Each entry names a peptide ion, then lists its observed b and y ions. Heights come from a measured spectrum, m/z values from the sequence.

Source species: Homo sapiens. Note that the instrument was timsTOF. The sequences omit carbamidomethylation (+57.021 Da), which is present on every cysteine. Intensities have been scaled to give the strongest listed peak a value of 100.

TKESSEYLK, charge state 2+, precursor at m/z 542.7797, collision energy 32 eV
[
855.409 [100.0] [y7]
938.447 [50.6] [b8]
825.362 [37.9] [b7]
662.299 [37.4] [b6]
639.335 [35.6] [y5]
726.367 [33.3] [y6]
423.260 [32.2] [y3]
359.193 [28.1] [b3]
]

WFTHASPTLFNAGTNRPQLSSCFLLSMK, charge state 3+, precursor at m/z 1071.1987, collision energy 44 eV
[
1285.149 [100.0] [y23 2+]
591.353 [91.6] [y5]
730.331 [69.0] [b6]
1072.517 [60.5] [y9]
572.262 [40.8] [b4]
]

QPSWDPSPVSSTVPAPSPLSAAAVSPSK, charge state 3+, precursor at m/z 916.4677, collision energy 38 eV
[
690.380 [100.0] [y15 2+]
606.335 [52.8] [y13 2+]
614.257 [44.8] [b5]
739.914 [40.0] [y16 2+]
1081.495 [38.0] [b10]
514.293 [36.0] [y11 2+]
659.372 [25.6] [y7]
1379.753 [25.6] [y15]
588.335 [24.0] [y6]
418.230 [18.8] [y4]
994.463 [16.4] [b9]
1368.643 [16.4] [b13]
1211.663 [14.4] [y13]
]

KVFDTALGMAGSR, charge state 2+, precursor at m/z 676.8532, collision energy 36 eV
[
978.467 [100.0] [y10]
578.271 [75.7] [y6]
390.210 [74.8] [y4]
863.440 [70.3] [y9]
762.393 [66.7] [y8]
1125.536 [54.9] [y11]
662.351 [44.1] [b6]
775.435 [42.3] [b7]
691.356 [39.6] [y7]
591.314 [27.9] [b5]
]

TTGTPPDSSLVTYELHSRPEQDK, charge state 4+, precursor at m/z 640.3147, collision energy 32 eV
[
1109.570 [100.0] [y9]
1051.013 [93.8] [y18 2+]
701.341 [91.2] [y11 2+]
361.172 [80.5] [b4]
857.942 [77.0] [y14 2+]
751.865 [76.1] [y12 2+]
801.400 [75.2] [y13 2+]
555.289 [72.6] [y9 2+]
619.810 [66.4] [y10 2+]
844.368 [60.2] [b9]
901.458 [59.3] [y15 2+]
555.277 [58.4] [b6]
390.198 [55.8] [y3]
670.304 [54.0] [b7]
757.336 [54.0] [b8]
957.452 [52.2] [b10]
996.486 [51.3] [y8]
498.746 [50.4] [y8 2+]
944.974 [48.7] [y16 2+]
772.395 [42.5] [y6]
616.294 [41.6] [y5]
1099.540 [33.6] [y19 2+]
859.427 [29.2] [y7]
1002.487 [23.9] [y17 2+]
]